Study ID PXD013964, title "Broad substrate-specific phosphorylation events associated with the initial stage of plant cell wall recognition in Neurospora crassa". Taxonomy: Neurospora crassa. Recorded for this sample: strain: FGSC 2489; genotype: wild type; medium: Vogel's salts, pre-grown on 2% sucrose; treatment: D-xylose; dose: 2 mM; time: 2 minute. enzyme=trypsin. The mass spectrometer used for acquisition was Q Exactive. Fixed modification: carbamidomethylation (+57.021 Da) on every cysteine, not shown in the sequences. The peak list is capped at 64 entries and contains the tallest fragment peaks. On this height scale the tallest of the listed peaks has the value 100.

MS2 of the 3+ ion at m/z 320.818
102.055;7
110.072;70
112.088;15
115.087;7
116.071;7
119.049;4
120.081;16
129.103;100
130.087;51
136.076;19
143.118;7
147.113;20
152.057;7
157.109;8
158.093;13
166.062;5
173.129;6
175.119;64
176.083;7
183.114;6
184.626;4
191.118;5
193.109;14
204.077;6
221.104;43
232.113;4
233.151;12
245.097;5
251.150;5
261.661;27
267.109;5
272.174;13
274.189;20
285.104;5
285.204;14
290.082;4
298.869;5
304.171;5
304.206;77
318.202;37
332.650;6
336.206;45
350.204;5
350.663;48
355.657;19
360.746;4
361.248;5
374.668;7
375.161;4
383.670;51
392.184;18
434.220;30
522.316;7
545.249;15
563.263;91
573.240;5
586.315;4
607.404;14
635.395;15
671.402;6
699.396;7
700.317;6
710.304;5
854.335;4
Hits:
#1 IM(ox)HECVR, 0.99
PTMs: oxidation on M2 | Formula: C38H65N13O12S2 | Calculated mass: 959.4317 Da | Share of listed intensity explained: 33% | Backbone bonds with an ion: 5 of 6 | Species: Neurospora crassa | Order taken from the database: I1-M2
Peaks accounted for:
102.055;7 "immonium E"
110.072;70 "immonium H"
112.088;15 "immonium R-NH3"
115.087;7 "unassigned"
116.071;7 "unassigned"
119.049;4 "unassigned"
120.081;16 "unassigned"
129.103;100 "unassigned"
130.087;51 "unassigned"
136.076;19 "unassigned"
143.118;7 "unassigned"
147.113;20 "unassigned"
152.057;7 "unassigned"
157.109;8 "y1-H2O"
158.093;13 "y1-NH3"
166.062;5 "unassigned"
173.129;6 "unassigned"
175.119;64 "y1"
176.083;7 "unassigned"
183.114;6 "unassigned"
184.626;4 "unassigned"
191.118;5 "unassigned"
193.109;14 "unassigned"
204.077;6 "unassigned"
221.104;43 "unassigned"
232.113;4 "unassigned"
233.151;12 "unassigned"
245.097;5 "unassigned"
251.150;5 "unassigned"
261.661;27 "unassigned"
267.109;5 "unassigned"
272.174;13 "unassigned"
274.189;20 "y2"
285.104;5 "unassigned"
285.204;14 "unassigned"
290.082;4 "unassigned"
298.869;5 "unassigned"
304.171;5 "unassigned"
304.206;77 "unassigned"
318.202;37 "unassigned"
332.650;6 "unassigned"
336.206;45 "unassigned"
350.204;5 "unassigned"
350.663;48 "y5++"
355.657;19 "unassigned"
360.746;4 "unassigned"
361.248;5 "unassigned"
374.668;7 "unassigned"
375.161;4 "unassigned"
383.670;51 "unassigned"
392.184;18 "unassigned"
434.220;30 "y3"
522.316;7 "unassigned"
545.249;15 "y4-H2O"
563.263;91 "y4"
573.240;5 "unassigned"
586.315;4 "unassigned"
607.404;14 "unassigned"
635.395;15 "unassigned"
671.402;6 "unassigned"
699.396;7 "unassigned"
700.317;6 "y5"
710.304;5 "unassigned"
854.335;4 "unassigned"